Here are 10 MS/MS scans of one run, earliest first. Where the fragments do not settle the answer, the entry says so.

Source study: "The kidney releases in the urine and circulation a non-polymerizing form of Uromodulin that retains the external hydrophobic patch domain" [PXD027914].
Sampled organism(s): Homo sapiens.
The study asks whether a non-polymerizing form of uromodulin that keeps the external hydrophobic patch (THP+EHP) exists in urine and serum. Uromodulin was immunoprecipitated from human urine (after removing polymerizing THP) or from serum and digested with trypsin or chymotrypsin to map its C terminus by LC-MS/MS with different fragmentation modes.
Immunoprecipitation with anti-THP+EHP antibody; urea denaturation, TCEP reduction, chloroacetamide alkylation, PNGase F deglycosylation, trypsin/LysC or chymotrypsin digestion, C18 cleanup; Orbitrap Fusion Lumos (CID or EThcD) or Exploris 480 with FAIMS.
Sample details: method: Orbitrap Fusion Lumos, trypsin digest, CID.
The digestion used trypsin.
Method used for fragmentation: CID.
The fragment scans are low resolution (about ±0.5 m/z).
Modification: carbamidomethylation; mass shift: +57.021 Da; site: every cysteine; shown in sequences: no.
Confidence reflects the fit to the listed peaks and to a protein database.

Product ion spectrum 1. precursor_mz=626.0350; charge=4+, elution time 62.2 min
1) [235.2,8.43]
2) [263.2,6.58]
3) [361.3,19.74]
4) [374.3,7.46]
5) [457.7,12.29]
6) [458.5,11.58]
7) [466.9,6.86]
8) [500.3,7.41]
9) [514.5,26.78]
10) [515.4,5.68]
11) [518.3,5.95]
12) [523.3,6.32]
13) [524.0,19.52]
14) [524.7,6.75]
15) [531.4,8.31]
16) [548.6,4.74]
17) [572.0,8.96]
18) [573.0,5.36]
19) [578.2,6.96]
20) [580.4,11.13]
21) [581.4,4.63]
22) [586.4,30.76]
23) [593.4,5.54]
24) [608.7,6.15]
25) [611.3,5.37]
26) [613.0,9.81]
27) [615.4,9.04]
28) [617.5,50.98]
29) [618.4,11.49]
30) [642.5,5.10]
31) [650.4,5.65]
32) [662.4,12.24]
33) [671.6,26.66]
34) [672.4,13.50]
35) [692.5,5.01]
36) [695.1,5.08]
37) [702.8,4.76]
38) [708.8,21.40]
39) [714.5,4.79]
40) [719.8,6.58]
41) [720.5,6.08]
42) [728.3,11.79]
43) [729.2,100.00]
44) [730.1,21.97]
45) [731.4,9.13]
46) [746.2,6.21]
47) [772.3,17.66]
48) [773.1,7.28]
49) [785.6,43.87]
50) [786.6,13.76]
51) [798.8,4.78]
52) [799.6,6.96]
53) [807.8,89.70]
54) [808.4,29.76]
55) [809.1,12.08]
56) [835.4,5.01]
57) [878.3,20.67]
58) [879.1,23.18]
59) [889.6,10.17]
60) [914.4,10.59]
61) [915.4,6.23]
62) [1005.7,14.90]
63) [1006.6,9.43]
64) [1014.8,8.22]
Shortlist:
1. CNTAAPMWLN[Deamidated]GTHPSSDEGIVSR - 0.55
Neutral mass: 2500.111 Da
Peak identities: 361.3 is y3; 531.4 is y5; 671.6 is y13++; 729.2 is y14++; 785.6 is y15++; 878.3 is y16++; 586.4 is y16+++; 518.3 is b5; 615.4 is b6; 746.2 is b7; 1014.8 is b19++; 500.3 is b5-H2O; 914.4 is b8-H2O; 524.0 is y10++ or y15+++; 662.4 is y13-H2O++ or y18+++; 728.3 is b13++ or b7-H2O

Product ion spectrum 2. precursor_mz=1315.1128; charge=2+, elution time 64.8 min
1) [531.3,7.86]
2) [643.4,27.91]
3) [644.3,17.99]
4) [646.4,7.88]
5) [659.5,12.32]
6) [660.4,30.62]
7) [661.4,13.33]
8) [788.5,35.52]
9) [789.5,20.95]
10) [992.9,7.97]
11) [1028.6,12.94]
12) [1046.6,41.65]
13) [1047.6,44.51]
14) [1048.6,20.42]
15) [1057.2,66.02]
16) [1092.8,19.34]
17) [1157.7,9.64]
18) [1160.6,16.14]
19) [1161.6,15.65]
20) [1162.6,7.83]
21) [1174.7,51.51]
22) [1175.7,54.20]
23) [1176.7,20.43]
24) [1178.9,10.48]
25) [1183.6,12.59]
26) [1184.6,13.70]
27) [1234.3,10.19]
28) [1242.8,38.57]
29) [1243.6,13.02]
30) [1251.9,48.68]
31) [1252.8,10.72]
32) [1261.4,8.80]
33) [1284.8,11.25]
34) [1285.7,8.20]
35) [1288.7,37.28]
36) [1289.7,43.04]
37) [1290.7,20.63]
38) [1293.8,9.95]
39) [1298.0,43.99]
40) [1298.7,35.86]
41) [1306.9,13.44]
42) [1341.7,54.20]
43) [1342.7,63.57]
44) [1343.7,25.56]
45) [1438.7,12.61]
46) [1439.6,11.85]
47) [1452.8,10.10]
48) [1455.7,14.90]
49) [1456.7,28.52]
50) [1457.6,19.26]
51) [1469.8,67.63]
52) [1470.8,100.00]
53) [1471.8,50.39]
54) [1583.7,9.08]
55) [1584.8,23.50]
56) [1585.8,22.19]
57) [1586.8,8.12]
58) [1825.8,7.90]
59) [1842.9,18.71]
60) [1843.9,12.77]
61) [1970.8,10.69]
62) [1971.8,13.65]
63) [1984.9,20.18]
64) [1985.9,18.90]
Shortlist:
1. CNTAAPMWLN[Deamidated]GTHPSSDEGIVSRK - 0.50
Neutral mass: 2628.211 Da
Peak identities: 659.5 is y6; 788.5 is y7; 1174.7 is y11; 1469.8 is y14; 1584.8 is y15; 1160.6 is b10; 1455.7 is b13; 1970.8 is b18; 1157.7 is y11-NH3; 1293.8 is y12-H2O; 1452.8 is y14-NH3; 1028.6 is b9-NH3; 1438.7 is b13-NH3; 789.5 is y7 isotope; 1439.6 is b13-NH3 isotope; 1585.8 is y15 isotope; 1971.8 is b18 isotope

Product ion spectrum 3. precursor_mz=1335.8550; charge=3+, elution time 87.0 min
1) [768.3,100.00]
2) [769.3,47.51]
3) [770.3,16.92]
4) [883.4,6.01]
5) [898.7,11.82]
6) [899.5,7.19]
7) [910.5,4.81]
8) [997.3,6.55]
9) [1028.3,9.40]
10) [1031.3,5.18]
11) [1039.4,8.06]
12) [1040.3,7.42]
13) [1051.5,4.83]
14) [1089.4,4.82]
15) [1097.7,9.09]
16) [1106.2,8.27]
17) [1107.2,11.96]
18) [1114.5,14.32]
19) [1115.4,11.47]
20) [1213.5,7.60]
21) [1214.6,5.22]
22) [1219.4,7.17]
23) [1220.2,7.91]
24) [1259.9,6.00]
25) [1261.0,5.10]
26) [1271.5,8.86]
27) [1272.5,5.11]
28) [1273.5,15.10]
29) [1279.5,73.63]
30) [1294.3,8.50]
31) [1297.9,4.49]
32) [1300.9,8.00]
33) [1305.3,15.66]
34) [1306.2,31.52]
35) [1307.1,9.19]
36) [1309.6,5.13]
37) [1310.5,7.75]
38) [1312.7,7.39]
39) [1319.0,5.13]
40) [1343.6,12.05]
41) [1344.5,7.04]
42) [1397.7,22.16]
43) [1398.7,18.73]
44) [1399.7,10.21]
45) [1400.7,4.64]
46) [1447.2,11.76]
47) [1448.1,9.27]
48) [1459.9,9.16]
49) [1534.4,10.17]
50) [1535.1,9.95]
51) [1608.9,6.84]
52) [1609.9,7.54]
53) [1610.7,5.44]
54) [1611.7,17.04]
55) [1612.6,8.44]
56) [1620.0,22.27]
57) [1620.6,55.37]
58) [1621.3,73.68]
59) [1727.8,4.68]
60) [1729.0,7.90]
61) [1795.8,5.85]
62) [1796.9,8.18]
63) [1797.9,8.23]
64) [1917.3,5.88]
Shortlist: none found
Neutral mass: 4004.543 Da

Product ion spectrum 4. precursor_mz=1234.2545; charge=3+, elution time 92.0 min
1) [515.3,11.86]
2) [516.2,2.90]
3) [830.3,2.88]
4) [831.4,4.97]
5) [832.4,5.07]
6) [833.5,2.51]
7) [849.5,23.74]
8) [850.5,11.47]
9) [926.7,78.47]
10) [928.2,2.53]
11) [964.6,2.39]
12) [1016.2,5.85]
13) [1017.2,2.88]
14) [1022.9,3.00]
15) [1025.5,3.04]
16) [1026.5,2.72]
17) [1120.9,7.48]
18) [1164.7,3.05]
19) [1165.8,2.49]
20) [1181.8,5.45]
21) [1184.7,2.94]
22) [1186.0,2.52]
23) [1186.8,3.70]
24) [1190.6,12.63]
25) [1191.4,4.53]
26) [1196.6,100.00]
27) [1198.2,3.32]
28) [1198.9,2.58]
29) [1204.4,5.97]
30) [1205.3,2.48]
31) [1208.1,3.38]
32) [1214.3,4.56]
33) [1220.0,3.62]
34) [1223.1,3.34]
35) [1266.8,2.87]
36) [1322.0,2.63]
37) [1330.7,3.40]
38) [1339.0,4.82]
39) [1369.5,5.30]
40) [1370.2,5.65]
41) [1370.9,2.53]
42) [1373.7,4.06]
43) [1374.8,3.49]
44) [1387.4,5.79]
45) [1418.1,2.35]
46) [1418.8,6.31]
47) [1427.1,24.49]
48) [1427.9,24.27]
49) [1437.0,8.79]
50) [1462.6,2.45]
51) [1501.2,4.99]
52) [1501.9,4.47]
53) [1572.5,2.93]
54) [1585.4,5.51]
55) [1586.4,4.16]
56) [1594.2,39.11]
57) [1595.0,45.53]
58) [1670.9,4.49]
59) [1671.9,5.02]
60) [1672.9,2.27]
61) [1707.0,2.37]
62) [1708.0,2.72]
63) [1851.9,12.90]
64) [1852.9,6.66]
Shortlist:
1. DRQDGEEVLQCMPVCGRPVTPIAQN[Deamidated]QTTLGSSR - 0.80
Neutral mass: 3699.742 Da
Peak identities: 849.5 is y8; 964.6 is y9; 1373.7 is y13; 1670.9 is y16; 1186.0 is y22++; 1594.2 is y29++; 515.3 is b4; 830.3 is b7; 1016.2 is b17++; 1164.7 is b20++; 1427.1 is b25++; 831.4 is y8-H2O; 832.4 is y8-NH3; 1025.5 is b9-NH3; 516.2 is b4 isotope; 833.5 is y8-NH3 isotope; 850.5 is y8 isotope; 1374.8 is y13 isotope; 1671.9 is y16 isotope

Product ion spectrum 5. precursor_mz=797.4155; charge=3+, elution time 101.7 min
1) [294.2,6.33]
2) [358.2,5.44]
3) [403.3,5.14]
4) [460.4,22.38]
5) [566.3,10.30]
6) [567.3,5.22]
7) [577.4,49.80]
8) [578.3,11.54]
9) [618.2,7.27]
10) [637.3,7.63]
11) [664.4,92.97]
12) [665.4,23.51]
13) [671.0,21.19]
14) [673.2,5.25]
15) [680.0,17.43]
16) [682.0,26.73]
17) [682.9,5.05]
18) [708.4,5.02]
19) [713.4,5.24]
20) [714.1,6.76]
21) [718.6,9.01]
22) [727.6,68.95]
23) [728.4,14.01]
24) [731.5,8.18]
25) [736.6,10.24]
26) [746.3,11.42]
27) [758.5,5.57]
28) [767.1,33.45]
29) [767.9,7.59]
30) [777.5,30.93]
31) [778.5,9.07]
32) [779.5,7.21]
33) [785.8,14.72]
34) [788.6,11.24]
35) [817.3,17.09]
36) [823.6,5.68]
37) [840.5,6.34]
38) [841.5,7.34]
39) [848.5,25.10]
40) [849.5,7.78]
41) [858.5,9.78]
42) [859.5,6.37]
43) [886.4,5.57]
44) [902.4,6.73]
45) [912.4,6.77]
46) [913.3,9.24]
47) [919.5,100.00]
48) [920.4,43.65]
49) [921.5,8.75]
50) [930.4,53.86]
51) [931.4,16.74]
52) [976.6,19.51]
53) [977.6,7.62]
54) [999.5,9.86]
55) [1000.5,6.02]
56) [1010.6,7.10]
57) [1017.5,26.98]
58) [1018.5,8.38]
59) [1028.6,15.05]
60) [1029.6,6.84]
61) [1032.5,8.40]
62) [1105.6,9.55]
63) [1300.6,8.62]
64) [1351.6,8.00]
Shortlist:
1. VNLTTN[Deamidated]TIAVTQTLPNAAYNNR - 0.50
2. VN[Deamidated]LTTNTIAVTQTLPNAAYNNR - 0.40
The peaks do not settle the modification site.
Protein's organism: Homo sapiens
Neutral mass: 2389.225 Da
Peak identities, assuming the first: 403.3 is y3; 566.3 is y4; 637.3 is y5; 708.4 is y6; 919.5 is y8; 460.4 is y8++; 1032.5 is y9; 682.0 is y12++; 731.5 is y13++; 767.1 is y14++; 823.6 is y15++; 858.5 is b8; 1028.6 is b10; 680.0 is b13++; 736.6 is b14++; 913.3 is b18++; 902.4 is y8-NH3; 840.5 is b8-H2O; 841.5 is b8-NH3; 912.4 is b9-NH3; 1010.6 is b10-H2O; 671.0 is b13-H2O++; 727.6 is b14-H2O++; 859.5 is b8 isotope; 920.4 is y8 isotope; 1029.6 is b10 isotope

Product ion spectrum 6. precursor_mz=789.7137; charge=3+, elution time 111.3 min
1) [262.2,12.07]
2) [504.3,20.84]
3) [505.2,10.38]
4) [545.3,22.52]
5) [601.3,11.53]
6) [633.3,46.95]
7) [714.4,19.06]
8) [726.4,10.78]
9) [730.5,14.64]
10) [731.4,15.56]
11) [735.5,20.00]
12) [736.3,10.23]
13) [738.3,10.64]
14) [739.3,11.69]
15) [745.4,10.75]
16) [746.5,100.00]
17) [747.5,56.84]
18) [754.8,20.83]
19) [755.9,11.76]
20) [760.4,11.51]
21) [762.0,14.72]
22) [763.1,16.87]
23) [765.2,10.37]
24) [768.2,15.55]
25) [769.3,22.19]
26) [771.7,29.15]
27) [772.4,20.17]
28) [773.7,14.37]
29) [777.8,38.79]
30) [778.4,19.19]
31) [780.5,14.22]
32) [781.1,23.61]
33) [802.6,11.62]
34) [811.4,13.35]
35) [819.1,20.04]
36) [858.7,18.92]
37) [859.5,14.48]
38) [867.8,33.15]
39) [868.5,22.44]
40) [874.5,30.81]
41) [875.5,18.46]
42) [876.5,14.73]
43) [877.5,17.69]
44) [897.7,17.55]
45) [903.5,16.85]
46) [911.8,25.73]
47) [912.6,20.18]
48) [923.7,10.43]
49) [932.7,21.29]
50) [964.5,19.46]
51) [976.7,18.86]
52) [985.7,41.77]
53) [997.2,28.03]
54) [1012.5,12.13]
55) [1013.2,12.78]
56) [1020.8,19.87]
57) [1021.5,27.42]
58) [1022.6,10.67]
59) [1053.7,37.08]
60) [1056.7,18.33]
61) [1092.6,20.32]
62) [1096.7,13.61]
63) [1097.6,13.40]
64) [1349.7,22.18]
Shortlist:
1. AALAAFN[Deamidated]AQNN[Deamidated]GSNFQLEEISR - 0.60
2. AALAAFNAQ[Deamidated]NN[Deamidated]GSNFQLEEISR - 0.10
3. AALAAFN[Deamidated]AQN[Deamidated]NGSNFQLEEISR - 0.05
4. AALAAFN[Deamidated]AQNNGSN[Deamidated]FQLEEISR - 0.05
The peaks do not settle the modification site.
Protein's organism: Homo sapiens
Neutral mass: 2366.119 Da
Peak identities, assuming the first: 262.2 is y2; 504.3 is y4; 633.3 is y5; 746.5 is y6; 874.5 is y7; 1021.5 is y8; 754.8 is y13++; 819.1 is y14++; 911.8 is y16++; 985.7 is y17++; 1020.8 is y18++; 1056.7 is y19++; 545.3 is b6; 731.4 is b8; 811.4 is b16++; 867.8 is b17++; 932.7 is b18++; 997.2 is b19++; 1053.7 is b20++; 714.4 is b8-NH3; 802.6 is b16-H2O++; 923.7 is b18-H2O++; 875.5 is y7 isotope; 1022.6 is y8 isotope

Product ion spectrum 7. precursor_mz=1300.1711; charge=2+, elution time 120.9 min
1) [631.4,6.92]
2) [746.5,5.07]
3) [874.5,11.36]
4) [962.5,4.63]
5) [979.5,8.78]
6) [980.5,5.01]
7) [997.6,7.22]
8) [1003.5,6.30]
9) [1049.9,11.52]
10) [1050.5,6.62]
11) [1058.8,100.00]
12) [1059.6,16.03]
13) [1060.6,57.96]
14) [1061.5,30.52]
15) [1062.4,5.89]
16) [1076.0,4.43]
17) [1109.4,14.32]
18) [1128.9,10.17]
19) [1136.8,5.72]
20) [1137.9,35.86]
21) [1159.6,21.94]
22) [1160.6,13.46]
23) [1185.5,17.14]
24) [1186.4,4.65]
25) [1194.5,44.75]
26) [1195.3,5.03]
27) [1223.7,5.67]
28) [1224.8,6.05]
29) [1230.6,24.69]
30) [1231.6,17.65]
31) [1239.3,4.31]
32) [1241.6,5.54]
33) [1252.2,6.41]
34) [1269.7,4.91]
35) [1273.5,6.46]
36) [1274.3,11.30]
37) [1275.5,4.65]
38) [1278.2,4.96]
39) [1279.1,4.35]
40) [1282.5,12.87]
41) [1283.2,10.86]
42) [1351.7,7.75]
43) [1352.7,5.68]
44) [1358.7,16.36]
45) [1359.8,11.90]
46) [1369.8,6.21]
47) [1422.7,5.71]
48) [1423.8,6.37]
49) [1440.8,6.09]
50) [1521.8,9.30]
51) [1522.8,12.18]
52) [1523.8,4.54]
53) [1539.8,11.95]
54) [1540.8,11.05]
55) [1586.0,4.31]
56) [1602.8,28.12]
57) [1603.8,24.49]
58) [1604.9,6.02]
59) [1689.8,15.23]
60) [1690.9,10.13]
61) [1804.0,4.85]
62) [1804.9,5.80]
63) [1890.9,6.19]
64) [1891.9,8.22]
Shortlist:
1. LVLGTPQSNSPFGAAVGEQN[Deamidated]ETLIR - 0.90
2. LVLGTPQSNSPFGAAVGEQ[Deamidated]NETLIR - 0.05
The peaks do not settle the modification site.
Formula: C113H183N31O39
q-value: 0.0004
Protein's organism: Homo sapiens
Neutral mass: 2598.328 Da
Peak identities, assuming the first: 631.4 is y5; 746.5 is y6; 874.5 is y7; 1003.5 is y8; 1060.6 is y9; 1159.6 is y10; 1230.6 is y11; 1358.7 is y13; 1602.8 is y15; 1689.8 is y16; 1804.0 is y17; 1890.9 is y18; 1058.8 is y20++; 1109.4 is y21++; 1137.9 is y22++; 1194.5 is y23++; 997.6 is b10; 1241.6 is b12; 1369.8 is b14; 1440.8 is b15; 1539.8 is b16; 979.5 is b10-H2O; 1223.7 is b12-H2O; 1351.7 is b14-H2O; 1422.7 is b15-H2O; 1423.8 is b15-NH3; 1521.8 is b16-H2O; 1522.8 is b16-NH3; 1061.5 is y9 isotope; 1160.6 is y10 isotope; 1231.6 is y11 isotope; 1359.8 is y13 isotope; 1523.8 is b16-NH3 isotope; 1540.8 is b16 isotope; 1603.8 is y15 isotope; 1690.9 is y16 isotope; 1804.9 is y17 isotope; 1891.9 is y18 isotope

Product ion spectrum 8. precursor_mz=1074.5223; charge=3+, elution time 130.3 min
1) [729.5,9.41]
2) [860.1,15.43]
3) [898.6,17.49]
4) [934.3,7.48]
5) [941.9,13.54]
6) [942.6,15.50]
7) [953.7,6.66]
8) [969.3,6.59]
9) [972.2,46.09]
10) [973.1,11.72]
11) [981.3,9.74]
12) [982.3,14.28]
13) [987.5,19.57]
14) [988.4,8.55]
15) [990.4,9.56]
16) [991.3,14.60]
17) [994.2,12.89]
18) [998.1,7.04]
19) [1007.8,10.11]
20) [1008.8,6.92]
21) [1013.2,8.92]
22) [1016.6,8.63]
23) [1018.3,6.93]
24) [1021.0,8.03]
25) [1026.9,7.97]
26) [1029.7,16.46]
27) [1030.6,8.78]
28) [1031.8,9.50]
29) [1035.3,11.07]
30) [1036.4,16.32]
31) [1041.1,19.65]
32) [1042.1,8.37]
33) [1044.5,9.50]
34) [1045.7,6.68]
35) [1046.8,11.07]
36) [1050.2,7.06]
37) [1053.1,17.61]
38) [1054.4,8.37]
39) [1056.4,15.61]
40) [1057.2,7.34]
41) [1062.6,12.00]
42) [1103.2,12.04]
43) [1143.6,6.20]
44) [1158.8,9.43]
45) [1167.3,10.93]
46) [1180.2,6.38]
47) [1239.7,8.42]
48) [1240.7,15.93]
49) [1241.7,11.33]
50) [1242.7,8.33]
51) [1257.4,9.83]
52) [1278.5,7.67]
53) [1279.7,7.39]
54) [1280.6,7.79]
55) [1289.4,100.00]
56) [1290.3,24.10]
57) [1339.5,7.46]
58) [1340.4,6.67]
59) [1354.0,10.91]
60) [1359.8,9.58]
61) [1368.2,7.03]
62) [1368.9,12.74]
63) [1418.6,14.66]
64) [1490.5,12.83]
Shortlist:
1. LQDEGTPFQM[Oxidation]DPETGLITVREPLDFEAR picked at isotope +1 - 0.90
Formula: C140H218N36O49S
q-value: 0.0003
Protein's organism: Homo sapiens
Neutral mass: 3220.545 Da (M+1 peak)
Peak identities: 972.2 is y17++; 1029.7 is y18++; 1103.2 is y19++; 1167.3 is y20++; 1240.7 is y21++; 1289.4 is y22++; 1339.5 is y23++; 1368.2 is y24++; 1490.5 is y26++; 1016.6 is b9; 1278.5 is b11; 1279.7 is b11 isotope

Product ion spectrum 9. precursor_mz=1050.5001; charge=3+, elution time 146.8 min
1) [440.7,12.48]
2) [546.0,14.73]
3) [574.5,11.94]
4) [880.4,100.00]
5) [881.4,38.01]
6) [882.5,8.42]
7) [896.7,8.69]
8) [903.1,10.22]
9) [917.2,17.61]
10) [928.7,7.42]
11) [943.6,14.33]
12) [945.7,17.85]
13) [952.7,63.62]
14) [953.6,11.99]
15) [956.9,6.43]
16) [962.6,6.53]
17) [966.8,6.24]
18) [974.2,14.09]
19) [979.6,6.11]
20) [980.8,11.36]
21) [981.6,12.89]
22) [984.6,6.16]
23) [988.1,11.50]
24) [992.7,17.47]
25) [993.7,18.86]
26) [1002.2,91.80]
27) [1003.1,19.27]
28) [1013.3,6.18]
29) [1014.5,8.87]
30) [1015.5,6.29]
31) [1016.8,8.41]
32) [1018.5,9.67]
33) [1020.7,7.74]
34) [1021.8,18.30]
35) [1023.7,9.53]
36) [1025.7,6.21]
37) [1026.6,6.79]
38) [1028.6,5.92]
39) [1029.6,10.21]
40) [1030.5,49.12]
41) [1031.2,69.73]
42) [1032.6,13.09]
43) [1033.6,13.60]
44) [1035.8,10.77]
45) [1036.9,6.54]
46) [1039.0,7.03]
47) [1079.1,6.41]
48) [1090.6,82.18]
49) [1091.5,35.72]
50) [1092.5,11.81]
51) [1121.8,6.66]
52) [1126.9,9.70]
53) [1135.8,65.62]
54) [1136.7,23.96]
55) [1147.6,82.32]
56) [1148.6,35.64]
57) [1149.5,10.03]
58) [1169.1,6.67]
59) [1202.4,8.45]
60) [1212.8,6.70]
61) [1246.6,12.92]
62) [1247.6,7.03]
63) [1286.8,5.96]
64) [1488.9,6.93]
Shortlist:
1. AVIFFGDQEHPN[Deamidated]VTEFAVGPLPGPCYMR - 0.70
2. AVIFFGDQ[Deamidated]EHPNVTEFAVGPLPGPCYMR - 0.10
The peaks do not settle the modification site.
Neutral mass: 3148.478 Da
Peak identities, assuming the first: 880.4 is y7; 440.7 is y7++; 1090.6 is y9; 546.0 is y9++; 1147.6 is y10; 574.5 is y10++; 1246.6 is y11; 1286.8 is y23++; 917.2 is b16++; 952.7 is b17++; 1002.2 is b18++; 1030.5 is b19++; 1079.1 is b20++; 1135.8 is b21++; 1212.8 is b23++; 943.6 is b17-H2O++; 979.6 is a9; 881.4 is y7 isotope; 1091.5 is y9 isotope; 1148.6 is y10 isotope; 1247.6 is y11 isotope

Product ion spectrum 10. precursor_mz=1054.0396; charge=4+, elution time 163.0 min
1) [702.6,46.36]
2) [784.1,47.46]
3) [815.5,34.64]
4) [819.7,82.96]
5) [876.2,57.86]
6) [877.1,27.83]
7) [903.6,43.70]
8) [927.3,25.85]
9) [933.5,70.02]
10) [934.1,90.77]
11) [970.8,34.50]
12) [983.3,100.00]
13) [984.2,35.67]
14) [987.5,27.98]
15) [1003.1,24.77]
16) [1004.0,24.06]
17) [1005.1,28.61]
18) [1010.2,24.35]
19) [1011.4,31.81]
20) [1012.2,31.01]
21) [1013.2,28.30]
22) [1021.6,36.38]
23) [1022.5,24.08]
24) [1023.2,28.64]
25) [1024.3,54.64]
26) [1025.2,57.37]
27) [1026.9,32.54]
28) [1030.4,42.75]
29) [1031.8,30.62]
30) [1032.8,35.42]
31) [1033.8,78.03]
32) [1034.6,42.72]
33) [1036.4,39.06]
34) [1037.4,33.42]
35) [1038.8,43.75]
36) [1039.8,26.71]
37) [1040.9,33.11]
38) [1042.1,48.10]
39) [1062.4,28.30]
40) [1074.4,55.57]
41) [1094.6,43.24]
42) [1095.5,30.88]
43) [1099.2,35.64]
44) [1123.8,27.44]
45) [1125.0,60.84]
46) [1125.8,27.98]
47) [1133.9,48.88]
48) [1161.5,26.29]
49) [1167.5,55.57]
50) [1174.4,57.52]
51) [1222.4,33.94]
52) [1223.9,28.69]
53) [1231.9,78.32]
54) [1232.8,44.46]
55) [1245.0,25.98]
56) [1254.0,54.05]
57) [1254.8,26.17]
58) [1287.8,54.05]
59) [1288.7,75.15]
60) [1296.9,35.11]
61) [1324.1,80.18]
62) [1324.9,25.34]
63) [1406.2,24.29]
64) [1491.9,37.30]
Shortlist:
1. IWARPSAIAAGHGDYALN[Deamidated]VTGPILNFFAGHYDTPYPLPK picked at isotope +1 - 0.45
2. IWARPSAIAAGHGDYALN[Deamidated]VTGPILN[Deamidated]FFAGHYDTPYPLPK - 0.25
3. IWARPSAIAAGHGDYALNVTGPILN[Deamidated]FFAGHYDTPYPLPK picked at isotope +1 - 0.10
The extra dalton could be deamidation or an isotope peak.
Neutral mass: 4212.129 Da (M+1 peak)
Peak identities, assuming the first: 815.5 is y7; 1287.8 is y11; 1074.4 is y19++; 1125.0 is y20++; 1174.4 is y21++; 1094.6 is b11; 784.1 is b15++; 819.7 is b16++; 876.2 is b17++; 983.3 is b19++; 1033.8 is b20++; 1062.4 is b21++; 1167.5 is b23++; 1223.9 is b24++; 1231.9 is y22++ or b12; 1324.1 is y24++ or b37+++; 1095.5 is b11 isotope